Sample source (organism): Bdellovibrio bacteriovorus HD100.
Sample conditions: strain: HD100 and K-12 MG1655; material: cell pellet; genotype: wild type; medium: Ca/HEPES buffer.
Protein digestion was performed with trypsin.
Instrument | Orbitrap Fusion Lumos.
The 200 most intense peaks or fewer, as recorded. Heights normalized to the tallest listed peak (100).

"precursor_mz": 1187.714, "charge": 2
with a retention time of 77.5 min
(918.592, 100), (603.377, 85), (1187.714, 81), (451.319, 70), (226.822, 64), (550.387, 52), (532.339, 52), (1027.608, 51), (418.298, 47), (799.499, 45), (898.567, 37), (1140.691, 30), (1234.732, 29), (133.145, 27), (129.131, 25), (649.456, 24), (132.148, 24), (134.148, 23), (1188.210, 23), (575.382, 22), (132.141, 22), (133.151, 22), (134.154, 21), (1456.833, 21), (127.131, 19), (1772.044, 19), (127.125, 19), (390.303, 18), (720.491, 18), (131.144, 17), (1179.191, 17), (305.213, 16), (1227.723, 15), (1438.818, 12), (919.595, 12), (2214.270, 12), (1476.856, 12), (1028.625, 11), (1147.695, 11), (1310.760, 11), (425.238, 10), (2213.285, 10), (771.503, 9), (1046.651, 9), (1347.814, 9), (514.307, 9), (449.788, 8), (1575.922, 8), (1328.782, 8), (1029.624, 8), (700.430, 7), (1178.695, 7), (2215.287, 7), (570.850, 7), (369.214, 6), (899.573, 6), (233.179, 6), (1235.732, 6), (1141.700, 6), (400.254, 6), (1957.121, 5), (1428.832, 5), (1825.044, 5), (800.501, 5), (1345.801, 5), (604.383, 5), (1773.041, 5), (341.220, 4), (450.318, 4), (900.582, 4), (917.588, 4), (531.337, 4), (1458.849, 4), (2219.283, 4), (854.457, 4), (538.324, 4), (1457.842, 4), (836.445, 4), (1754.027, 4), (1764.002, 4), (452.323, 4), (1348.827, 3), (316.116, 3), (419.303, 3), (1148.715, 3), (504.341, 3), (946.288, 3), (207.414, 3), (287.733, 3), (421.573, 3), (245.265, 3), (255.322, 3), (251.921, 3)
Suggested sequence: (tmtpro)-INAPVVEISTQPTAVVK(tmtpro) [secure]
Molecular formula: C95[13C]14H186N22[15N]4O31
Monoisotopic mass: 2373.4128 Da
Matched intensity: 86%
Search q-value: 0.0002
Residues the ladder does not order: P12-T13
Peak annotations: y6 = 918.59; b3 = 603.38; prec++ = 1187.71; y1 = 451.32; y2 = 550.39; b2 = 532.34; b7 = 1027.61; b1 = 418.30; b5 = 799.50; b6 = 898.57; b8 = 1140.69; y9 = 1234.73; tag reporter = 133.15; tag reporter = 129.13; y3 = 649.46; tag reporter = 132.15; tag reporter = 134.15; prec++ 13C = 1188.21; a3 = 575.38; tag reporter = 132.14; tag reporter = 133.15; tag reporter = 134.15; b11 = 1456.83; tag reporter = 127.13; y14 = 1772.04; tag reporter = 127.13; a1 = 390.30; y4 = 720.49; tag reporter = 131.14; prec-NH3++ = 1179.19; intact tag = 305.21; b9 = 1227.72; b11-H2O = 1438.82; y6 13C = 919.60; y11 = 1476.86; y8 = 1147.70; b10-H2O = 1310.76; PVVE internal = 425.24; a5 = 771.50; y7 = 1046.65; y10 = 1347.81; y12 = 1575.92; b10 = 1328.78; b4 = 700.43; PTAV internal = 369.21; b6 13C = 899.57; y9 13C = 1235.73; b8 13C = 1141.70; y16 = 1957.12; a11 = 1428.83; b15 = 1825.04; b5 13C = 800.50; b3 13C = 604.38; y14 13C = 1773.04; b6 13C2 = 900.58; y11-H2O = 1458.85; PVVEI internal = 538.32; b11 13C = 1457.84; y14-H2O = 1754.03; y1 13C = 452.32; y10 13C = 1348.83; b1 13C = 419.30; a2 = 504.34